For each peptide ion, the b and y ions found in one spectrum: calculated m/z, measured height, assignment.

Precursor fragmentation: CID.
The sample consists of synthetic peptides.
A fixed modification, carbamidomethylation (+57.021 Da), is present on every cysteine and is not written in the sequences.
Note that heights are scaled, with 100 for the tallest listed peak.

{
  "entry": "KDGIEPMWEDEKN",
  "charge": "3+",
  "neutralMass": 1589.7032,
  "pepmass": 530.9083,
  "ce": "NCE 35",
  "peaks": [[244.13, 4, "b2"], [253.12, 1, "y4^2"], [261.16, 2, "y2"], [272.14, 2, "b5^2"], [317.64, 2, "y5^2"], [320.67, 5, "b6^2"], [386.19, 4, "b7^2"], [390.20, 3, "y3"], [410.68, 26, "y6^2"], [414.23, 7, "b4"], [476.20, 4, "y7^2"], [479.23, 22, "b8^2"], [505.23, 17, "y4"], [524.72, 2, "y8^2"], [543.28, 16, "b5"], [589.25, 5, "y9^2"], [601.26, 8, "b10^2"], [634.27, 16, "y5"], [640.33, 4, "b6"], [645.79, 2, "y10^2"], [665.78, 12, "b11^2"], [674.30, 100, "y11^2"], [729.83, 35, "b12^2"], [731.81, 31, "y12^2"], [771.37, 14, "b7"], [820.35, 11, "y6"], [957.45, 3, "b8"]]
}

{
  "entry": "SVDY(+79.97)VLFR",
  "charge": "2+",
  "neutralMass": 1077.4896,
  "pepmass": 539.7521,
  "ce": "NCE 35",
  "peaks": [[175.12, 4, "y1"], [187.11, 14, "b2"], [302.13, 4, "b3"], [322.19, 39, "y2"], [435.27, 10, "y3"], [446.70, 13, "y6^2"], [496.24, 3, "y7^2"], [534.34, 6, "y4"], [644.23, 8, "b5"], [757.32, 22, "b6"], [777.37, 8, "y5"], [892.40, 100, "y6"], [904.39, 7, "b7"]]
}

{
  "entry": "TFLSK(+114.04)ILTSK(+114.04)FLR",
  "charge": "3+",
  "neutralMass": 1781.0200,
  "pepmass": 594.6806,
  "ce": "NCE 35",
  "peaks": [[175.12, 1, "y1"], [249.12, 11, "b2"], [288.20, 3, "y2"], [362.21, 3, "b3"], [382.72, 5, "y5^2"], [433.25, 14, "y6^2"], [435.27, 6, "y3"], [449.24, 1, "b4"], [459.28, 2, "b7^2"], [489.79, 5, "y7^2"], [509.80, 1, "b8^2"], [546.33, 2, "y8^2"], [667.40, 7, "y9^2"], [674.39, 4, "b10^2"], [677.41, 2, "y4"], [691.38, 2, "b5"], [710.92, 20, "y10^2"], [747.92, 2, "b11^2"], [764.44, 5, "y5"], [767.46, 100, "y11^2"], [804.46, 6, "b6"], [840.99, 1, "y12^2"], [865.49, 7, "y6"], [917.55, 6, "b7"], [978.57, 1, "y7"], [1018.59, 1, "b8"]]
}

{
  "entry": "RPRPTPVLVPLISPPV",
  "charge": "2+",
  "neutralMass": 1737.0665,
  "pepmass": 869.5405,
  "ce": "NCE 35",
  "peaks": [[254.16, 8, "b2"], [312.19, 82, "y3"], [399.22, 20, "y4"], [410.26, 2, "b3"], [459.29, 8, "b8^2"], [507.32, 1, "b4"], [508.82, 34, "b9^2"], [512.31, 1, "y5"], [557.35, 16, "b10^2"], [608.36, 3, "b5"], [613.89, 72, "b11^2"], [670.43, 74, "b12^2"], [705.42, 48, "b6"], [713.95, 100, "b13^2"], [722.44, 36, "y7"], [762.47, 26, "b14^2"], [791.49, 11, "y15^2"], [804.48, 5, "b7"], [811.00, 32, "b15^2"], [821.51, 52, "y8"], [917.57, 6, "b8"], [934.60, 1, "y9"], [1016.64, 50, "b9"], [1113.69, 1, "b10"], [1130.72, 2, "y11"], [1226.77, 10, "b11"], [1328.82, 1, "y13"], [1339.86, 17, "b12"], [1426.89, 21, "b13"], [1484.92, 20, "y14"], [1581.97, 7, "y15"]]
}

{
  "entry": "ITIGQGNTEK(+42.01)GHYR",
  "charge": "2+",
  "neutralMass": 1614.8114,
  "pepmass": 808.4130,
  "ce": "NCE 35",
  "peaks": [[338.18, 18, "y2"], [385.24, 1, "b4"], [475.24, 13, "y3"], [513.30, 3, "b5"], [532.26, 48, "y4"], [542.79, 2, "b10^2"], [552.27, 10, "y9^2"], [570.32, 1, "b6"], [571.30, 1, "b11^2"], [616.29, 4, "y10^2"], [644.81, 74, "y11^2"], [684.37, 7, "b7"], [701.35, 100, "y12^2"], [702.37, 44, "y5"], [721.36, 1, "b13^2"], [751.87, 37, "y13^2"], [785.42, 5, "b8"], [831.41, 22, "y6"], [914.46, 5, "b9"], [932.46, 23, "y7"], [1046.50, 22, "y8"], [1084.56, 5, "b10"], [1103.52, 72, "y9"], [1141.58, 2, "b11"], [1231.58, 11, "y10"], [1278.64, 14, "b12"], [1288.60, 31, "y11"], [1401.69, 4, "y12"], [1441.71, 12, "b13"]]
}